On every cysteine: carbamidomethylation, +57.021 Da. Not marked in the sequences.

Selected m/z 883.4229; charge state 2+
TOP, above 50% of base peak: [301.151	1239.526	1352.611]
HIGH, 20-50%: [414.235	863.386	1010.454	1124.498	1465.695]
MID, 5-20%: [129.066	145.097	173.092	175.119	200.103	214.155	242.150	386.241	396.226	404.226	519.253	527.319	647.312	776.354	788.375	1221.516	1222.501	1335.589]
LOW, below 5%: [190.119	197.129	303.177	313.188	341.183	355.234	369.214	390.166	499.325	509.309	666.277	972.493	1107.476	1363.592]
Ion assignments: 145.097: a2 | 173.092: b2 | 175.119: y1 | 200.103: internal AQ | 214.155: internal QL-CO | 242.150: internal QL | 301.151: b3 | 303.177: y2 | 313.188: internal AQL | 355.234: internal QLI | 386.241: a4 | 396.226: b4-H2O | 404.226: y3 | 414.235: b4 | 499.325: a5 | 509.309: b5-H2O | 519.253: y4 | 527.319: b5 | 647.312: y5 | 776.354: y6 | 788.375: y13-H2O(2+) | 863.386: y7 | 1010.454: y8 | 1107.476: y9-NH3 | 1124.498: y9 | 1221.516: y10-H2O | 1222.501: y10-NH3 | 1239.526: y10 | 1335.589: y11-NH3 | 1352.611: y11 | 1465.695: y12
Putative peptide: TAQLIDNFSEQDTQR
Assignment confidence: confident
PTMs: none
Molecular formula: C73H116N22O29
Calculated mass: 1764.8279 Da
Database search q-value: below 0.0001
Protein: 3-dehydroquinate synthase (aroB, Q7NA56)
Location: 279-293

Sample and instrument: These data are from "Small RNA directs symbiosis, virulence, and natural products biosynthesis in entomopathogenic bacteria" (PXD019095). The sample was obtained from Photorhabdus laumondii. Proteins were subjected to digestion with trypsin. Recorded on Q Exactive.